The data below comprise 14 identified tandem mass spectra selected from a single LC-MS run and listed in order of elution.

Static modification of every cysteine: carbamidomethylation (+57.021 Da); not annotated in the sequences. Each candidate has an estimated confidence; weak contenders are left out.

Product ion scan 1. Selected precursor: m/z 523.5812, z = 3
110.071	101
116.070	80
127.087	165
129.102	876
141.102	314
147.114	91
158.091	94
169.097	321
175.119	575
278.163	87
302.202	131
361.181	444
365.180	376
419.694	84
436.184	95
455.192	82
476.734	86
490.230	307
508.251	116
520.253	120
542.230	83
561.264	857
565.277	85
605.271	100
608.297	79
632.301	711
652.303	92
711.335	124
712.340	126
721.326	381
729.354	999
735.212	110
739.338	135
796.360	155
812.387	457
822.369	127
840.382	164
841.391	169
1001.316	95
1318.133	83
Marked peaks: 175.12 y1; 361.18 y3; 490.23 y4; 561.26 y5; 632.30 y6; 729.35 y7; 365.18 y7 2+; 508.25 b4; 565.28 b5; 652.30 b6; 739.34 b7; 840.38 b8; 158.09 y1-NH3; 711.34 y7-H2O; 812.39 y8-H2O; 278.16 b2-H2O; 721.33 b7-H2O; 822.37 b8-H2O; 141.10 int PA-CO; 169.10 int PA; 841.39 b8 iso1
Potential peptides:
- [+42.0106]-PRPDGSSTPAAEGER - secure
Bond coverage: 10 of 14
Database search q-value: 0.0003
Organism: Phaeodactylum tricornutum
Order not fixed by the main ion series: P1-D4, G13-E14

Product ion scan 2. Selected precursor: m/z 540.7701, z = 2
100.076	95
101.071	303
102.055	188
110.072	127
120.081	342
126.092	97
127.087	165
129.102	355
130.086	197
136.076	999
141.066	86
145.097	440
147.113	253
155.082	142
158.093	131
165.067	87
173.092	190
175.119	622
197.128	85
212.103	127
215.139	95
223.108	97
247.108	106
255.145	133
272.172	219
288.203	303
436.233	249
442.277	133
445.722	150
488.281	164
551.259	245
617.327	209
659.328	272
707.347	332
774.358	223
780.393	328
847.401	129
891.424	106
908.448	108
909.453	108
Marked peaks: 175.12 y1; 288.20 y2; 488.28 y4; 617.33 y5; 780.39 y6; 908.45 y7; 173.09 b2; 158.09 y1-NH3; 891.42 y7-NH3; 445.72 y7-H2O 2+; 155.08 b2-H2O; 145.10 a2; 101.07 imm Q; 102.06 imm E; 136.08 imm Y; 909.45 y7 iso1
Potential peptides:
- TAQYEAELR - secure
Bond coverage: 6 of 8
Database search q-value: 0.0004
Organism: Phaeodactylum tricornutum
Order not fixed by the main ion series: T1-A2, A6-E7

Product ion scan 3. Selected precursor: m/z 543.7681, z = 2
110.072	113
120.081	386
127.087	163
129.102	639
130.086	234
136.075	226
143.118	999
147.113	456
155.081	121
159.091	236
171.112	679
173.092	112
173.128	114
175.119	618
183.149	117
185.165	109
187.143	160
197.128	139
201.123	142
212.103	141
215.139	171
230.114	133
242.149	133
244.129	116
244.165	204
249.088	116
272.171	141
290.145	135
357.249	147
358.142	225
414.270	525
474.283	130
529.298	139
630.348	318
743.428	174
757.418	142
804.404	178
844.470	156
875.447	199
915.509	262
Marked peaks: 175.12 y1; 474.28 y3; 804.40 y6; 875.45 y7; 212.10 b2; 159.09 imm W
Potential peptides:
- NPANTDLWR - secure
Bond coverage: 4 of 8
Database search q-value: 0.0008
Organism: Phaeodactylum tricornutum
Order not fixed by the main ion series: N1-P2, N4-D6, L7-W8

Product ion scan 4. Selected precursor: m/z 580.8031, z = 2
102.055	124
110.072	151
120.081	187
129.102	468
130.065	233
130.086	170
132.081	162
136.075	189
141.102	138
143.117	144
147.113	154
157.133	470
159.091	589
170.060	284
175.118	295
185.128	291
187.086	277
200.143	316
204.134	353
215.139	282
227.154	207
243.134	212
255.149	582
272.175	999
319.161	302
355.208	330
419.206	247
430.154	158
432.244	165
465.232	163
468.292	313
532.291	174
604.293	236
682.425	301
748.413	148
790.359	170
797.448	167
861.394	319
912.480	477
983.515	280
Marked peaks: 175.12 y1; 419.21 y3; 532.29 y4; 185.13 b2; 355.21 y3-CH4SO; 468.29 y4-CH4SO; 682.43 y6-CH4SO; 797.45 y7-CH4SO; 912.48 y8-CH4SO; 983.52 y9-CH4SO; 157.13 a2
Potential peptides:
- IADDTILPM[+15.9949]R - probable
Bond coverage: 4 of 9
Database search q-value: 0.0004
Organism: Phaeodactylum tricornutum
Order not fixed by the main ion series: I1-A2, D3-I6, P8-M9
Likely interfering peptide: WIAADGDIDGK, 2+, precursor 580.78. Ions: 147.11 y1; 204.13 y2; 319.16 y3; 432.24 y4; 604.29 y6; 790.36 y8; 861.39 y9

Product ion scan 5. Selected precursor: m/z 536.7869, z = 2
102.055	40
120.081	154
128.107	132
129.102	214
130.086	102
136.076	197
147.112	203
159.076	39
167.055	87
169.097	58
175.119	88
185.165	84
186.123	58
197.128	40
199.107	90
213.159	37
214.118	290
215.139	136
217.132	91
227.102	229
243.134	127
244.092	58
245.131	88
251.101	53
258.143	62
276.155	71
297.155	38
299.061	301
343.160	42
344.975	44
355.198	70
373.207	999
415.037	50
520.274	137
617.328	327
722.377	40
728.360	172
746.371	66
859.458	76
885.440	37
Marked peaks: 147.11 y1; 276.16 y2; 373.21 y3; 520.27 y4; 617.33 y5; 746.37 y6; 859.46 y7; 214.12 b3; 129.10 y1-H2O; 130.09 y1-NH3; 258.14 y2-H2O; 355.20 y3-H2O; 728.36 y6-H2O; 186.12 a3; 185.17 int VI-CO; 199.11 int EP-CO; 213.16 int VI; 215.14 int IE-CO; 227.10 int EP; 243.13 int IE; 102.06 imm E; 120.08 imm F
Potential peptides:
- GGVIEPFPEK - secure
Bond coverage: 7 of 9
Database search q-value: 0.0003
Organism: Phaeodactylum tricornutum
Order not fixed by the main ion series: G1-V3

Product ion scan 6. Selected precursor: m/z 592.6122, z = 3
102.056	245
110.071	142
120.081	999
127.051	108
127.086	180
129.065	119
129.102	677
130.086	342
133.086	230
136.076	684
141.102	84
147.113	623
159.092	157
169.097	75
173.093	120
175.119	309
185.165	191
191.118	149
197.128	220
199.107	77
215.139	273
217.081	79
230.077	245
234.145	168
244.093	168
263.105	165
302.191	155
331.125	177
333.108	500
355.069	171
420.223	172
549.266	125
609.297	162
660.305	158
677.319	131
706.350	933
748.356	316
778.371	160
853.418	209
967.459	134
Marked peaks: 147.11 y1; 234.15 y2; 420.22 y3; 549.27 y4; 677.32 y5; 748.36 y6; 129.10 y1-H2O; 130.09 y1-NH3; 660.31 y5-NH3; 127.05 b2-H2O; 244.09 int ADG; 102.06 imm E; 159.09 imm W
Potential peptides:
- GSSPASAADGNLAQEWSK - probable
Bond coverage: 6 of 17
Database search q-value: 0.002
Organism: Phaeodactylum tricornutum
Order not fixed by the main ion series: G1-L12

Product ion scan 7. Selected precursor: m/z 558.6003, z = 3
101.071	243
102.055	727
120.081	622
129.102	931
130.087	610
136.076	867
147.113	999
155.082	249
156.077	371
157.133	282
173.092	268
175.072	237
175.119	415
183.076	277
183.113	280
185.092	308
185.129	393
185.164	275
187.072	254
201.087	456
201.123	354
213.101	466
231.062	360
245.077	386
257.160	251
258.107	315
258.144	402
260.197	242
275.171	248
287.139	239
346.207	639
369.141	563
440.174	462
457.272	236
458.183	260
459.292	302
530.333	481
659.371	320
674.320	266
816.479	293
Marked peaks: 147.11 y1; 275.17 y2; 346.21 y3; 459.29 y4; 530.33 y5; 659.37 y6; 201.09 b2; 458.18 b5; 129.10 y1-H2O; 130.09 y1-NH3; 257.16 y2-H2O; 258.14 y2-NH3; 183.08 b2-H2O; 369.14 b4-H2O; 440.17 b5-H2O; 102.06 a1; 173.09 a2; 157.13 int AL-CO; 185.13 int AL; 187.07 int AD; 245.08 int ED; 258.11 int AAD; 101.07 imm Q
Potential peptides:
- EAADALAEDEEALAQK - secure
Bond coverage: 8 of 15
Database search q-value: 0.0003
Organism: Phaeodactylum tricornutum
Order not fixed by the main ion series: E1-A2, A3-A5, L6-E10

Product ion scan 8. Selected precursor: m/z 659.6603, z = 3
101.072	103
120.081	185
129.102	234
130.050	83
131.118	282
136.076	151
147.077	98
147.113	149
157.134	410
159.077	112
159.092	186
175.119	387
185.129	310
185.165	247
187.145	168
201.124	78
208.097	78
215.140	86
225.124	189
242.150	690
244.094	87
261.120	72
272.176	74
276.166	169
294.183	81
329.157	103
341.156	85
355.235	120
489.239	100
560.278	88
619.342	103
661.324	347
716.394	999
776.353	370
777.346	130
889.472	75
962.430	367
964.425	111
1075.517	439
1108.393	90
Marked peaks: 175.12 y1; 276.17 y2; 619.34 y5; 716.39 y6; 185.13 b2; 157.13 a2
Potential peptides:
- AIVGEDTSNM[+15.9949]NLPTLETR - probable
Bond coverage: 5 of 17
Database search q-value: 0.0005
Organism: Phaeodactylum tricornutum
Order not fixed by the main ion series: A1-I2, V3-L12, T14-E16

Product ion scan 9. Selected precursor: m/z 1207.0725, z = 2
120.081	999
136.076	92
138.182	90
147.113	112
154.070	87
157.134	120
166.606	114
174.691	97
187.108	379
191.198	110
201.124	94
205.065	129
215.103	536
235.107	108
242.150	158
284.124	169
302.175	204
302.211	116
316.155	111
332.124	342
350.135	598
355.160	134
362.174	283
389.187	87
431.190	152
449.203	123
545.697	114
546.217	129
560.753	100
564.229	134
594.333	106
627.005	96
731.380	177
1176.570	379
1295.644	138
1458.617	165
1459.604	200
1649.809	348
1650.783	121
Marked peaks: 147.11 y1; 594.33 y5; 731.38 y6; 1295.64 y11; 1649.81 y15; 215.10 b2; 362.17 b3; 449.20 b4; 564.23 b5; 431.19 b4-H2O; 546.22 b5-H2O; 187.11 a2; 201.12 int IS; 235.11 int FS; 284.12 int PAD; 332.12 int FSD-H2O; 350.14 int FSD; 355.16 int PADA; 120.08 imm F; 136.08 imm Y
Potential peptides:
- DVFSDISPADASYSVQHGNLYK - probable
Bond coverage: 9 of 21
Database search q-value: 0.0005
Organism: Phaeodactylum tricornutum
Order not fixed by the main ion series: D1-V2, I6-S7, P8-A11, S12-Q16, G18-Y21

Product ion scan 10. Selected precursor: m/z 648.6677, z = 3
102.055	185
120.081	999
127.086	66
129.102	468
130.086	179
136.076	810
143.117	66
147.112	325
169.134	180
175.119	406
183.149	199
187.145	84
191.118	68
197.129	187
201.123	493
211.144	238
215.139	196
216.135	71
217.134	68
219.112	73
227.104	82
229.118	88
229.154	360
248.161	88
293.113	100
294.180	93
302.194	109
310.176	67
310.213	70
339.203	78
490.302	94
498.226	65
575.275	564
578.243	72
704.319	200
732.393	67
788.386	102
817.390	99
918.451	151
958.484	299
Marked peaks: 147.11 y1; 248.16 y2; 732.39 y7; 958.48 y9; 293.11 b2; 578.24 b5; 788.39 b7; 129.10 y1-H2O; 130.09 y1-NH3; 310.21 int VPL; 102.06 imm E; 136.08 imm Y
Potential peptides:
- YEADVPLVVPEINGAETK - probable
Bond coverage: 7 of 17
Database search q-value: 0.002
Organism: Phaeodactylum tricornutum
Order not fixed by the main ion series: Y1-E2, A3-V5, P6-L7, P10-E11, I12-E16

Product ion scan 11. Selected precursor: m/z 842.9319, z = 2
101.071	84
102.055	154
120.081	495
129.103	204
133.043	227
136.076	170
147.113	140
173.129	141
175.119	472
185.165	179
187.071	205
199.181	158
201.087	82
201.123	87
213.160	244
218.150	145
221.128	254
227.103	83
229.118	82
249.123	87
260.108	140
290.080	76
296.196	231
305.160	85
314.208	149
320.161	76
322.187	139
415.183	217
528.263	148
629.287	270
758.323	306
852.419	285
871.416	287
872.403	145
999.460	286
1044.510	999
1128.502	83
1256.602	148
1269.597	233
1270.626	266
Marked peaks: 175.12 y1; 1044.51 y9; 187.07 b2; 415.18 b4; 528.26 b5; 102.06 imm E; 133.04 imm C(cam)
Potential peptides:
- GEIDLIPEVCSPSLR - probable
Bond coverage: 5 of 14
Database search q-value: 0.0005
Organism: Phaeodactylum tricornutum
Order not fixed by the main ion series: G1-E2, I3-D4, P7-L14

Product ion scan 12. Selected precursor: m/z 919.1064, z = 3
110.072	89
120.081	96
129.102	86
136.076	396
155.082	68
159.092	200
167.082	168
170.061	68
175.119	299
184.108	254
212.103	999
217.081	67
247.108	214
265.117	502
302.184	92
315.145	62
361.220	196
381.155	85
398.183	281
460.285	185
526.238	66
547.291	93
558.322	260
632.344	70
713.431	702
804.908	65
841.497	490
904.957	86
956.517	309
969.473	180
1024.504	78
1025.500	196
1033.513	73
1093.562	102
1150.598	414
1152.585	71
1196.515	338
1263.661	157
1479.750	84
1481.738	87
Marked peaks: 175.12 y1; 361.22 y3; 460.29 y4; 713.43 y7; 841.50 y8; 956.52 y9; 1093.56 y10; 547.29 y10 2+; 1150.60 y11; 1263.66 y12; 632.34 y12 2+; 1479.75 y14; 804.91 y15 2+; 904.96 y17 2+; 969.47 y18 2+; 1033.51 y19 2+; 1024.50 y19-H2O 2+; 265.12 a2; 155.08 int PG; 184.11 int PN-CO; 212.10 int PN; 217.08 int ES; 315.15 int WQ; 381.16 int HDQ; 398.18 int PNW; 526.24 int PNWQ; 110.07 imm H; 136.08 imm Y; 159.09 imm W
Potential peptides:
- EYPNWQETVESELGHDQPGVVSVR - secure
Bond coverage: 14 of 23
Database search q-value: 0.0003
Organism: Phaeodactylum tricornutum
Order not fixed by the main ion series: E1-W5, T8-V9, S11-E12, P18-V20, S22-V23

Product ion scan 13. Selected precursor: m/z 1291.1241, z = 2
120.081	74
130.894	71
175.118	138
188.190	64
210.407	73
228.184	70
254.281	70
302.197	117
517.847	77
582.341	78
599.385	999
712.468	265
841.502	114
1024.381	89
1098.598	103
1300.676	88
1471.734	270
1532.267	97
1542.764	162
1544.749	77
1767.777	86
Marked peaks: 175.12 y1; 599.39 y5; 712.47 y6; 841.50 y7; 1098.60 y9; 1300.68 y11; 1471.73 y13; 1542.76 y14; 120.08 imm F
Potential peptides:
- SISTAFGM[+15.9949]LDAGNSDEQELPLTIR - probable
Bond coverage: 8 of 23
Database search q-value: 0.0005
Organism: Phaeodactylum tricornutum
Order not fixed by the main ion series: S1-D10, G12-N13, S14-D15, E16-Q17, P20-I23

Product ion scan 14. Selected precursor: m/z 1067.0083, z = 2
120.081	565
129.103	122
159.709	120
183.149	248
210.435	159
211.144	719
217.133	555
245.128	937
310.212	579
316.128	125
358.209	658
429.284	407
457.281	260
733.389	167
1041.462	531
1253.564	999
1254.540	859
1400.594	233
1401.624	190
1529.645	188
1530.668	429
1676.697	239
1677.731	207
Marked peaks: 1041.46 y8; 1253.56 y10; 1400.59 y11; 1529.65 y12; 1676.70 y13; 245.13 b2; 358.21 b3; 457.28 b4; 733.39 b6; 217.13 a2; 429.28 a4; 183.15 int PL-CO; 211.14 int PL; 310.21 int PLV; 120.08 imm F
Potential peptides:
- FPLVFEFPDYTCEELAR - probable
Bond coverage: 7 of 16
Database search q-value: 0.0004
Organism: Phaeodactylum tricornutum
Order not fixed by the main ion series: F1-P2, P8-D9, Y10-R17

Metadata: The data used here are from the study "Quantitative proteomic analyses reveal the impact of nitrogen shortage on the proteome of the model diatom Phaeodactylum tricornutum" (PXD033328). Organism of origin: Phaeodactylum tricornutum. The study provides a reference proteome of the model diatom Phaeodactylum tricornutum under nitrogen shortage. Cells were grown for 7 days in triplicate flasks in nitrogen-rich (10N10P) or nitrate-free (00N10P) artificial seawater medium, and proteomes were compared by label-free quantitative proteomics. Experimental condition: strain: Pt1 CCMP2561; material: cells; time: 7 days. Protein cleavage by trypsin. Spectra were recorded on Q Exactive HF using HCD fragmentation.